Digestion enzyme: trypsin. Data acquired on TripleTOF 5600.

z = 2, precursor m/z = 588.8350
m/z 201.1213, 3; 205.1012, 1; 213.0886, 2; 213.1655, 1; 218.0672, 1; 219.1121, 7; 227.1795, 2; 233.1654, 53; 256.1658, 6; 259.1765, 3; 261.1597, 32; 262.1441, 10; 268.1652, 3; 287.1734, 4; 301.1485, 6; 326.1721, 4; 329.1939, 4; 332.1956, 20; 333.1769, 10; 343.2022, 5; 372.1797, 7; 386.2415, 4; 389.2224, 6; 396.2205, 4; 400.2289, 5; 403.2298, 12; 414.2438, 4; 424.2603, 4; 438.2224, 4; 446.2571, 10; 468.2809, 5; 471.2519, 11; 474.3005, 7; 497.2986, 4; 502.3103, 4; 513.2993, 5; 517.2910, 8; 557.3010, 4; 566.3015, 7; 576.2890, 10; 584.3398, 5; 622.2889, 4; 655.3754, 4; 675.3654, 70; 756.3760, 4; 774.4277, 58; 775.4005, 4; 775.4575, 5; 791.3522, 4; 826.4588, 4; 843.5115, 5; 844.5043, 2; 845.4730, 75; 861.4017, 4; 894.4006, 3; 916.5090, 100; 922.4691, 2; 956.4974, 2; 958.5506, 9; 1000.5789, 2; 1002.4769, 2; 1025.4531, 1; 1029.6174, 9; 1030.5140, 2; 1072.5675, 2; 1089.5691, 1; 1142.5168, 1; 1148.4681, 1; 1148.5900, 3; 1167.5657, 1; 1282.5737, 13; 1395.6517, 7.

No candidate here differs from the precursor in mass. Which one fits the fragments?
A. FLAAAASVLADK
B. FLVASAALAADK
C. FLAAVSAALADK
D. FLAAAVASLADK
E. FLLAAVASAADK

It is C, FLAAVSAALADK. b and y ions with a match: 10 for A, 6 for B, 13 for C, 10 for D and 5 for E.

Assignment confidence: very high, 99%
Peaks accounted for: {"a2": 233.1654, "internal LAA": 256.1658, "b2": 261.1597, "y2": 262.1441, "b3": 332.1956, "y3": 333.1769, "b4": 403.2298, "y4": 446.2571, "b5": 502.3103, "y5": 517.2910, "y7": 675.3654, "y8": 774.4277, "b9": 844.5043, "y9": 845.4730, "y10": 916.5090}